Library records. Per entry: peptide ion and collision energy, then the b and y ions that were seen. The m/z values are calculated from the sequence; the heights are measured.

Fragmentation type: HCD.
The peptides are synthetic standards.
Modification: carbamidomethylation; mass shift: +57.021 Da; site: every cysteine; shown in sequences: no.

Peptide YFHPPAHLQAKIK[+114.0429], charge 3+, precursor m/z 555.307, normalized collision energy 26
261.156 (rel. 40) y1
311.139 (rel. 30) b2
374.240 (rel. 20) y2
407.761 (rel. 20) y6++
425.703 (rel. 60) b7++
448.198 (rel. 270) b3
476.290 (rel. 10) y7++
482.245 (rel. 30) b8++
502.335 (rel. 10) y3
546.275 (rel. 60) b9++
560.335 (rel. 40) y9++
573.372 (rel. 50) y4
608.862 (rel. 1000) y10++
677.391 (rel. 200) y11++
701.430 (rel. 50) y5
713.341 (rel. 10) b6
814.515 (rel. 30) y6
850.399 (rel. 30) b7
963.484 (rel. 10) b8

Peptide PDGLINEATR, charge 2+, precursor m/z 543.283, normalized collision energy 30
175.119 (rel. 100) y1
213.087 (rel. 400) b2
270.108 (rel. 460) b3
276.167 (rel. 60) y2
347.204 (rel. 140) y3
383.193 (rel. 380) b4
476.246 (rel. 170) y4
496.277 (rel. 110) b5
590.289 (rel. 830) y5
703.373 (rel. 1000) y6
739.362 (rel. 20) b7
816.457 (rel. 140) y7
873.479 (rel. 860) y8
988.506 (rel. 890) y9

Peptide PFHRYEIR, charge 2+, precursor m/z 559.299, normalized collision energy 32
175.119 (rel. 420) y1
245.128 (rel. 40) b2
288.203 (rel. 1000) y2
382.187 (rel. 30) b3
415.701 (rel. 70) b6++
437.238 (rel. 90) y6++
510.772 (rel. 50) y7++
538.288 (rel. 100) b4
580.309 (rel. 140) y4
701.352 (rel. 40) b5
830.394 (rel. 740) b6
943.478 (rel. 160) b7

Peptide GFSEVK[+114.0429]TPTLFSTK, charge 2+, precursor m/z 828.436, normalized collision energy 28
147.113 (rel. 80) y1
205.097 (rel. 110) b2
248.160 (rel. 100) y2
292.129 (rel. 120) b3
335.193 (rel. 210) y3
421.172 (rel. 200) b4
482.261 (rel. 200) y4
520.240 (rel. 170) b5
568.819 (rel. 120) y9++
595.345 (rel. 70) y5
618.353 (rel. 260) y10++
682.875 (rel. 60) y11++
726.391 (rel. 270) y12++
762.378 (rel. 290) b6
793.445 (rel. 930) y7
799.925 (rel. 90) y13++
863.426 (rel. 200) b7
894.493 (rel. 1000) y8
1136.631 (rel. 910) y9
1174.610 (rel. 50) b10
1235.699 (rel. 300) y10
1321.679 (rel. 70) b11
1364.742 (rel. 50) y11
1451.774 (rel. 80) y12

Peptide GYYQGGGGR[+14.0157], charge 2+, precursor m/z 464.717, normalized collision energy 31
180.603 (rel. 20) y4++
189.135 (rel. 30) y1
221.092 (rel. 120) b2
246.156 (rel. 20) y2
273.143 (rel. 30) y6++
303.178 (rel. 30) y3
354.675 (rel. 30) y7++
360.199 (rel. 120) y4
384.155 (rel. 40) b3
417.220 (rel. 1000) y5
545.279 (rel. 420) y6
708.342 (rel. 290) y7

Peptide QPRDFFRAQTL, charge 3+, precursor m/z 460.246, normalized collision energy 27
132.102 (rel. 729) y1
233.150 (rel. 357) y2
396.195 (rel. 71) b6++
474.246 (rel. 43) b7++
497.247 (rel. 29) b4
509.764 (rel. 300) b8++
573.794 (rel. 929) b9++
588.346 (rel. 100) y5
624.318 (rel. 1000) b10++
625.836 (rel. 343) y10++
735.415 (rel. 57) y6
882.483 (rel. 71) y7

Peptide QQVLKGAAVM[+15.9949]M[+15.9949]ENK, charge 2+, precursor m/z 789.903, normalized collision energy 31
147.113 (rel. 53) y1
257.124 (rel. 769) b2
261.156 (rel. 421) y2
356.193 (rel. 737) b3
390.198 (rel. 63) y3
469.277 (rel. 232) b4
537.234 (rel. 116) y4
555.768 (rel. 179) y10++
612.310 (rel. 32) y11++
661.844 (rel. 221) y12++
684.269 (rel. 242) y5
725.430 (rel. 63) b7
783.338 (rel. 158) y6
796.468 (rel. 53) b8
895.536 (rel. 42) b9
925.412 (rel. 116) y8
982.433 (rel. 1000) y9
1110.528 (rel. 484) y10
1223.612 (rel. 389) y11
1318.649 (rel. 42) b12
1322.681 (rel. 242) y12

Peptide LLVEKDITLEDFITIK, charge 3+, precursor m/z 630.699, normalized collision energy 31
147.113 (rel. 300) y1
227.175 (rel. 840) b2
260.197 (rel. 180) y2
326.244 (rel. 50) b3
361.245 (rel. 550) y3
455.286 (rel. 60) b4
456.774 (rel. 40) b8++
474.329 (rel. 170) y4
489.779 (rel. 40) y8++
513.316 (rel. 30) b9++
621.397 (rel. 370) y5
698.408 (rel. 260) b6
718.406 (rel. 560) y12++
736.424 (rel. 650) y6
782.927 (rel. 240) y13++
811.492 (rel. 140) b7
832.461 (rel. 710) y14++
865.467 (rel. 1000) y7
889.003 (rel. 260) y15++
912.540 (rel. 300) b8
978.551 (rel. 540) y8
1025.624 (rel. 90) b9
1079.598 (rel. 540) y9
1192.682 (rel. 180) y10
1269.694 (rel. 50) b11
1307.709 (rel. 290) y11
1435.804 (rel. 40) y12

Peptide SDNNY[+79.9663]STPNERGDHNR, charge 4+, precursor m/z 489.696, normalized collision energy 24
203.066 (rel. 50) b2
365.508 (rel. 350) y9+++
399.190 (rel. 20) y10+++
426.221 (rel. 30) y3
428.201 (rel. 20) y11+++
431.152 (rel. 50) b4
442.210 (rel. 20) y7++
499.232 (rel. 70) y8++
509.211 (rel. 40) y12+++
547.225 (rel. 60) y13+++
547.758 (rel. 1000) y9++
585.239 (rel. 90) y14+++
598.269 (rel. 100) y5
623.582 (rel. 20) y15+++
641.798 (rel. 100) y11++
674.182 (rel. 70) b5
761.214 (rel. 40) b6
763.313 (rel. 20) y12++

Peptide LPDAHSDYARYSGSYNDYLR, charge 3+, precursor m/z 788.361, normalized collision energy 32
175.119 (rel. 177) y1
211.144 (rel. 97) b2
288.203 (rel. 16) y2
326.171 (rel. 177) b3
397.208 (rel. 113) b4
451.266 (rel. 435) y3
534.267 (rel. 97) b5
563.767 (rel. 32) b10++
566.293 (rel. 16) y4
621.299 (rel. 32) b6
688.815 (rel. 32) b12++
697.328 (rel. 32) y11++
732.847 (rel. 48) y12++
736.326 (rel. 81) b7
814.379 (rel. 500) y13++
843.400 (rel. 32) y6
871.892 (rel. 226) y14++
899.389 (rel. 32) b8
915.408 (rel. 1000) y15++
930.432 (rel. 16) y7
956.908 (rel. 81) b17++
983.938 (rel. 581) y16++
987.453 (rel. 81) y8
1019.456 (rel. 339) y17++
1038.440 (rel. 32) b18++
1074.485 (rel. 65) y9
1076.970 (rel. 500) y18++
1125.496 (rel. 226) y19++
1237.548 (rel. 65) y10

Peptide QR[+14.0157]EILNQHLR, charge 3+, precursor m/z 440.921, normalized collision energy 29
175.119 (rel. 270) y1
213.135 (rel. 180) y3++
214.616 (rel. 60) b3++
271.158 (rel. 70) b4++
277.164 (rel. 20) y4++
288.203 (rel. 400) y2
299.183 (rel. 20) b2
327.700 (rel. 20) b5++
334.185 (rel. 130) y5++
384.722 (rel. 50) b6++
390.727 (rel. 60) y6++
425.262 (rel. 710) y3
428.225 (rel. 420) b3
448.751 (rel. 20) b7++
517.281 (rel. 50) b8++
541.309 (rel. 1000) b4
553.320 (rel. 390) y4
573.823 (rel. 20) b9++
596.849 (rel. 20) y9++
654.393 (rel. 420) b5
667.363 (rel. 580) y5
768.436 (rel. 240) b6
780.448 (rel. 80) y6
896.495 (rel. 120) b7

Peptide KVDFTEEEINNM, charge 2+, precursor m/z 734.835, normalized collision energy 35
150.058 (rel. 350) y1
228.171 (rel. 70) b2
264.101 (rel. 440) y2
343.198 (rel. 200) b3
378.144 (rel. 110) y3
490.266 (rel. 210) b4
591.314 (rel. 200) b5
720.356 (rel. 310) b6
849.399 (rel. 460) b7
978.441 (rel. 1000) b8
1091.526 (rel. 280) b9
1205.568 (rel. 110) b10

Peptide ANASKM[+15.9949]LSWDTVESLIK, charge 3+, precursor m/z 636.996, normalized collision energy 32
147.113 (rel. 340) y1
186.087 (rel. 770) b2
187.144 (rel. 20) y3++
257.124 (rel. 190) b3
260.197 (rel. 280) y2
310.147 (rel. 20) b6++
344.156 (rel. 80) b4
344.716 (rel. 20) y6++
366.689 (rel. 20) b7++
373.281 (rel. 100) y3
395.239 (rel. 30) y7++
410.205 (rel. 70) b8++
460.313 (rel. 360) y4
472.251 (rel. 80) b5
545.793 (rel. 20) y9++
560.758 (rel. 40) b10++
589.356 (rel. 660) y5
611.282 (rel. 60) b11++
619.287 (rel. 200) b6
688.424 (rel. 520) y6
732.371 (rel. 210) b7
783.416 (rel. 70) y13++
789.472 (rel. 780) y7
819.403 (rel. 310) b8
826.932 (rel. 130) y14++
862.450 (rel. 210) y15++
904.499 (rel. 1000) y8
919.472 (rel. 30) y16++
1005.482 (rel. 40) b9
1090.578 (rel. 370) y9
1120.509 (rel. 30) b10
1177.610 (rel. 170) y10
1221.557 (rel. 20) b11
1290.694 (rel. 80) y11
1437.729 (rel. 30) y12

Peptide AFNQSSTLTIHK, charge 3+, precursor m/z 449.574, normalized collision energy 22
147.113 (rel. 20) y1
219.113 (rel. 170) b2
284.172 (rel. 30) y2
306.197 (rel. 20) y5++
333.156 (rel. 10) b3
356.721 (rel. 10) y6++
397.256 (rel. 20) y3
400.237 (rel. 10) y7++
443.753 (rel. 60) y8++
498.303 (rel. 90) y4
507.783 (rel. 90) y9++
564.804 (rel. 1000) y10++
611.388 (rel. 50) y5
638.338 (rel. 170) y11++
712.435 (rel. 30) y6
799.467 (rel. 50) y7
886.499 (rel. 120) y8